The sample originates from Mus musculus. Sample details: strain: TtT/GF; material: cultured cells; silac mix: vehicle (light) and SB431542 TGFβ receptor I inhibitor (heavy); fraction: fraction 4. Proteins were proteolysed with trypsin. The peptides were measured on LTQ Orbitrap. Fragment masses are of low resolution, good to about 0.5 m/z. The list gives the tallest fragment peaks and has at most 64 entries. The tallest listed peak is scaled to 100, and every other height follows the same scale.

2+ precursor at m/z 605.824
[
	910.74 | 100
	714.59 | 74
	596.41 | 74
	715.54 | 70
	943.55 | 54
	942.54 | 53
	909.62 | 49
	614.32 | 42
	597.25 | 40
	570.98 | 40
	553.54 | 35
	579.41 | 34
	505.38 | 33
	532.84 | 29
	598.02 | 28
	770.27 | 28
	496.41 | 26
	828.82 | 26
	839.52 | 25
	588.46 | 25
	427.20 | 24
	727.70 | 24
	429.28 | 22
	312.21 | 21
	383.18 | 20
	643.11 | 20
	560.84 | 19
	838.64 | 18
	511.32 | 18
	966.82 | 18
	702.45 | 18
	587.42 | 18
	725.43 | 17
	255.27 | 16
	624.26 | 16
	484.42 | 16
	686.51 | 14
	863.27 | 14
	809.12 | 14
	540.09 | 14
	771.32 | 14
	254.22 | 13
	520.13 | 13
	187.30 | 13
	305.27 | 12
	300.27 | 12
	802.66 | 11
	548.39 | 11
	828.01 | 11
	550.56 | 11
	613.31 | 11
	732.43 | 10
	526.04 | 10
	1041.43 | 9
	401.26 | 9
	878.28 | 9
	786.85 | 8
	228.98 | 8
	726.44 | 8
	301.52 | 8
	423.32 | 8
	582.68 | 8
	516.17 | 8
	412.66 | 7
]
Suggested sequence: APVDITGQFEK(+6)
Match confidence: 98%
Modified residues: a heavy SILAC label on K11
Calculated monoisotopic mass: 1209.6337 Da
Matched intensity: 13%
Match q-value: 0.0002
Observed mass: 1209.633 Da
Order taken from the database: A1-V3, G7-Q8, F9-K11
Labelled peaks: 383.18 b4+, 429.28 y3+, 496.41 b5+, 579.41 b6-H2O+, 614.32 y5+, 943.55 y8+